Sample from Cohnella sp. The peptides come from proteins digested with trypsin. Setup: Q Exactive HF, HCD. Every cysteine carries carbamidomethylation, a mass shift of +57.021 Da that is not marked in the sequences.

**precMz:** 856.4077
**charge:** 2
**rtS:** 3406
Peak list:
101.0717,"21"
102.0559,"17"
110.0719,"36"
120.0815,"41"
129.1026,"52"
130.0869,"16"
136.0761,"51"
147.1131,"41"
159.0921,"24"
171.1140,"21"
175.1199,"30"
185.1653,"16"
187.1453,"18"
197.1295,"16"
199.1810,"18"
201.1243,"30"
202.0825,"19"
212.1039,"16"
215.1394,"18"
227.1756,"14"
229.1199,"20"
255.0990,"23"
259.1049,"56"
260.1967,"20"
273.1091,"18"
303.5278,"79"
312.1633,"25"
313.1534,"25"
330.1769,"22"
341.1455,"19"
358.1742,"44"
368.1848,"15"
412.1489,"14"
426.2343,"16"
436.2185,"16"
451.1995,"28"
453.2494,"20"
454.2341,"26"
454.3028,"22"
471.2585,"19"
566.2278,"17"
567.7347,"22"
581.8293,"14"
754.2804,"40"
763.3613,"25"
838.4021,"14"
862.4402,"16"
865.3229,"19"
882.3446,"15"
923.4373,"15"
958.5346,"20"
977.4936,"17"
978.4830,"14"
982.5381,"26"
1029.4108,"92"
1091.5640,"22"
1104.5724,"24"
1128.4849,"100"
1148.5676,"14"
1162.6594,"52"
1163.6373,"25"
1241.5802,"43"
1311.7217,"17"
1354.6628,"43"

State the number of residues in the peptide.
A total of 16 residues.

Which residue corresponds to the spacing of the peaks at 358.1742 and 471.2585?
They sit 113.0843 apart, and that matches leucine or isoleucine (L/I) (residue mass 113.0841).

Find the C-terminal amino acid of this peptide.
K = lysine.

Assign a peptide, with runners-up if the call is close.
SNGVLIVFQGMDCSGK
Chance of being right: 90%

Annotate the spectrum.
y1 = 147.1131, y4 = 451.1995, y5 = 566.2278, y7 = 754.2804, y8 = 882.3446, y9 = 1029.4108, y10 = 1128.4849, y11 = 1241.5802, y12 = 1354.6628, b2 = 202.0825, b3 = 259.1049, b4 = 358.1742, b5 = 471.2585, b9 = 958.5346, y1-18 = 129.1026, y1-17 = 130.0869, y8-17 = 865.3229, b4-17 = 341.1455, b5-18 = 453.2494, b5-17 = 454.2341, a4 = 330.1769, internal-LI-28 = 199.1810, internal-LI = 227.1756, imm(Q) = 101.0717, imm(F) = 120.0815

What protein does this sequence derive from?
Polyphosphate kinase-2-related domain-containing protein (KB449_02715, A0ABT6TAI5, Cohnella hashimotonis), residues 55 to 70.

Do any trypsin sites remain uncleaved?
Missed cleavages: none.

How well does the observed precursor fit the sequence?
Since the calculated m/z is 856.4107, the error works out to -3.5 ppm.